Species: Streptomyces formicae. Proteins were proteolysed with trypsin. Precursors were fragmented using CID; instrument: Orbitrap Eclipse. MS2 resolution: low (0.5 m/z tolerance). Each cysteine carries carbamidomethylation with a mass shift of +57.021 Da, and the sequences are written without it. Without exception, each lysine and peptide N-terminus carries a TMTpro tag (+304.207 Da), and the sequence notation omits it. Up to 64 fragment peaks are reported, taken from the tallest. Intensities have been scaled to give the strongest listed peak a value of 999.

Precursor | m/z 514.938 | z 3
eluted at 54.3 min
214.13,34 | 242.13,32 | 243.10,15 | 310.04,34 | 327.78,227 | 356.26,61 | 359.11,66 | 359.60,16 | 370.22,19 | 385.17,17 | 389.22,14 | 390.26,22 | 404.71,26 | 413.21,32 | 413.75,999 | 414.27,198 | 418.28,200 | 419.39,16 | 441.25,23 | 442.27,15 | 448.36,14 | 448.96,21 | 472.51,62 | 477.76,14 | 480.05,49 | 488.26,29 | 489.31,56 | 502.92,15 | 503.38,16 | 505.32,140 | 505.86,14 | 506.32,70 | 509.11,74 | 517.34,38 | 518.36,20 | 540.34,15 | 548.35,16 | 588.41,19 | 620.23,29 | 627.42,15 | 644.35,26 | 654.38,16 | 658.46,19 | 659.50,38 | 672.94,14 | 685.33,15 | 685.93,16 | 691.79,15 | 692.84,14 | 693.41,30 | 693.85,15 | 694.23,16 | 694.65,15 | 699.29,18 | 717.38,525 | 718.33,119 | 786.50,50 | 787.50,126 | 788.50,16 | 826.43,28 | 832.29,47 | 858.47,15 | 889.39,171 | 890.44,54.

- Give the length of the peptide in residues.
  The peptide is 11 residues long.

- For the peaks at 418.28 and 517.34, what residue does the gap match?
  The spacing comes out at 99.06. That corresponds to valine (V), residue mass 99.07.

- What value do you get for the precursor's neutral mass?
  (m/z − 1.00728) × 3 = 1541.792 Da.

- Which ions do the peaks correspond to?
  505.32: y(4)
620.23: y(5)
717.38: y(6)
359.11: y(6)++
832.29: y(7)
889.39: y(8)
418.28: b(1)
517.34: b(2)
327.78: b(3)++
356.26: b(4)++
826.43: b(5)
413.75: b(5)++
488.26: y(4)-NH3
693.41: b(4)-H2O
404.71: b(5)-H2O++
390.26: a(1)
489.31: a(2)
419.39: b(1) isotope
718.33: y(6) isotope
890.44: y(8) isotope

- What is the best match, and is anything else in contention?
  IVHGDPDGWSR, 0.99

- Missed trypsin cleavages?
  It has none.

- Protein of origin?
  Deoxyribonuclease YcfH (KY5_3352c, A0A291Q996), residues 88 to 98; it is shared, with other genes numbering 1.

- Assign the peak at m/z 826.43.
  m/z 826.43 is labelled b(5), which refers to the first 5 residues (IVHGD), charge 1+.

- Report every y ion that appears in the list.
  y4, y5, y6, y7 and y8.